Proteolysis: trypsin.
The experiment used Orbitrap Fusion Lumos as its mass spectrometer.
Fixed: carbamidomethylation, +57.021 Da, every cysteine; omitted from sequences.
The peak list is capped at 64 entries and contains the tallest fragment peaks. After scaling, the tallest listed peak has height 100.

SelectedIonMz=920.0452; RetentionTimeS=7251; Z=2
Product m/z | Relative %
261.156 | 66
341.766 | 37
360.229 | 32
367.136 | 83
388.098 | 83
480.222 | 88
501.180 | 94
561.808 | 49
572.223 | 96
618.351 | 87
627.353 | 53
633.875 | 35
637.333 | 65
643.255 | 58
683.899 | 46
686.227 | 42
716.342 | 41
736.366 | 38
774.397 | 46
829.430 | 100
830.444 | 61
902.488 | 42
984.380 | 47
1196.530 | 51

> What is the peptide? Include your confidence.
{"DNHLVHLPLTLILVNK": "confident, 99%"}

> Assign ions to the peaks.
[(829.430, "b7"), (480.222, "b4"), (618.351, "b11-H2O++"), (367.136, "b3"), (261.156, "y2"), (627.353, "b11++"), (561.808, "b10-H2O++"), (683.899, "b12++"), (716.342, "b6"), (360.229, "y3")]

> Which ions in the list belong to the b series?
b3, b4, b6, b7, b11 and b12.